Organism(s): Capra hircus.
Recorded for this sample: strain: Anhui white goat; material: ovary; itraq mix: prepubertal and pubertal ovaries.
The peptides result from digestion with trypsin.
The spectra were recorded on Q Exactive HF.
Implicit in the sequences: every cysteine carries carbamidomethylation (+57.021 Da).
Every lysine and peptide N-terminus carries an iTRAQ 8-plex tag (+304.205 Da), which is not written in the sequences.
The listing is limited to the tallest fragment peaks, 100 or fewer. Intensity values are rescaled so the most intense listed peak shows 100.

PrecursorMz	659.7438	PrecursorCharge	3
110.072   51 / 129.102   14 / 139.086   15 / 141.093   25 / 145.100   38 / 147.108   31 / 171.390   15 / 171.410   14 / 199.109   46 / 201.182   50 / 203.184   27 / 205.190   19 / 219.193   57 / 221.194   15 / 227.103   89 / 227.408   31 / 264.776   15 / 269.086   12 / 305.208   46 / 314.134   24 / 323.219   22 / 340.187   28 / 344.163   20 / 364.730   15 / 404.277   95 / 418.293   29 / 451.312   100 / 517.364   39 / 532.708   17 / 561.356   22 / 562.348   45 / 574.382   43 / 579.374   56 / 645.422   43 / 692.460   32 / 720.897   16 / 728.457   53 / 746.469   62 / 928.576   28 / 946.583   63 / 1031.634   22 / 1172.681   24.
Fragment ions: y1+ = 451.312, y2+ = 579.374, y3+ = 692.460, y6+ = 1031.634, b1+ = 404.277, b2+ = 517.364, b3+ = 574.382, b4+ = 645.422, b5+ = 746.469, b7+ = 946.583, b9+ = 1172.681, y2-NH3+ = 562.348, b5-H2O+ = 728.457, b7-H2O+ = 928.576, int(PE-CO) = 199.109, int(PE) = 227.103, int(SPE) = 314.134, int(PEL) = 340.187
Peptide call: VLGATLSPELIQK, very strong, 99%
Modified residues: only the fixed ones; Formula: C76[13C]14H157N21[15N]2O25; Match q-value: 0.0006; Residues whose order the peaks leave open: L6-S7, P8-E9